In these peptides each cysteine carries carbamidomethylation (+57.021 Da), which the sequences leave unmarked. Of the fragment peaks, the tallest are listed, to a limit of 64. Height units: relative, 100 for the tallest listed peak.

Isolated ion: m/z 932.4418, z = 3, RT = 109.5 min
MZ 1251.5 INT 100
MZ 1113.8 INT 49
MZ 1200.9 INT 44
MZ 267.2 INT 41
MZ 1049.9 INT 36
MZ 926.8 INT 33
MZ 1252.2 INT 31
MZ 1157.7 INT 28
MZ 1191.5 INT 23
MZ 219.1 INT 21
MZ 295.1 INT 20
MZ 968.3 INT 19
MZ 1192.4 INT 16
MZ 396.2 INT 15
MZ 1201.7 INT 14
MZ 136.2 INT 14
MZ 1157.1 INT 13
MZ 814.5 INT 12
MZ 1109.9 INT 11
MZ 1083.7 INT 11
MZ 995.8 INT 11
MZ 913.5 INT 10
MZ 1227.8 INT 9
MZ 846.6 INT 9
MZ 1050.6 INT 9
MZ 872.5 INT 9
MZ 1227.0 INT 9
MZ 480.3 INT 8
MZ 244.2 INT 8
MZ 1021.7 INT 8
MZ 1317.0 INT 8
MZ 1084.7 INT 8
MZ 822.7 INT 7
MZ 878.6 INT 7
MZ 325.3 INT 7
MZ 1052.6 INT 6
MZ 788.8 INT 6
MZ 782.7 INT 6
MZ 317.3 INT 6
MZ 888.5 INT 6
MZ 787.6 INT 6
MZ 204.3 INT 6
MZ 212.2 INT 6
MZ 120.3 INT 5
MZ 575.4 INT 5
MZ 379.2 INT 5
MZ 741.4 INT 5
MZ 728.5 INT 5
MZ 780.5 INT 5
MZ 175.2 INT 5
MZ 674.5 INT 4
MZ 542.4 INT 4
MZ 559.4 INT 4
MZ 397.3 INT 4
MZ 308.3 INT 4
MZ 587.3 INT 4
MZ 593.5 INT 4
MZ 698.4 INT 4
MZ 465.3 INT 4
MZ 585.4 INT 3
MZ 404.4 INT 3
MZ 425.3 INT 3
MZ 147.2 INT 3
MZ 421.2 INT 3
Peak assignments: 147.2 y(1) +K; 204.3 y(2) +G; 317.3 y(3) +L; 480.3 y(4) +Y; 593.5 y(5) +L; 1021.7 y(9); 1191.5 y(11) +AV; 674.5 y(12) 2+ +R; 788.8 y(14) 2+ +VE; 968.3 y(17) 2+ +EDD; 1049.9 y(18) 2+ +Y; 1113.8 y(19) 2+ +Q; 1157.1 y(20) 2+ +S; 1200.9 y(21) 2+ +S; 1251.5 y(22) 2+ +T; 295.1 b(2) +YM; 396.2 b(3) +T; 698.4 b(6) +SSQ; 575.4 y(5)-H2O; 465.3 b(4)-H2O; 267.2 a(2); 926.8 parent-H2O 3+; 136.2 immonium Y; 397.3 b(3) isotope; 1192.4 y(11) isotope
Putative peptide: YMTSSQYEDDVERAVDEAILYLGK [confident]
Formula: C122H187N29O44S
Precursor error: +1.0 ppm
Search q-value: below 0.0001
Observed mass: 2794.304 Da

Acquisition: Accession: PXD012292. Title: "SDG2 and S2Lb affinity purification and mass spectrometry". The biological source of the sample is Arabidopsis thaliana. Affinity purification-mass spectrometry was used to identify proteins interacting with the Arabidopsis histone H3K4 methyltransferase SDG2 and the COMPASS-like subunit S2Lb. Immunoprecipitates from myc-SDG2 and S2Lb-GFP expressing seedlings were compared with wild-type seedling controls across biological replicates. Sample conditions: material: seedlings; time: 10 days old. The protease here was trypsin. The instrument in this experiment was Orbitrap Fusion. Fragment tolerance: 0.5 m/z.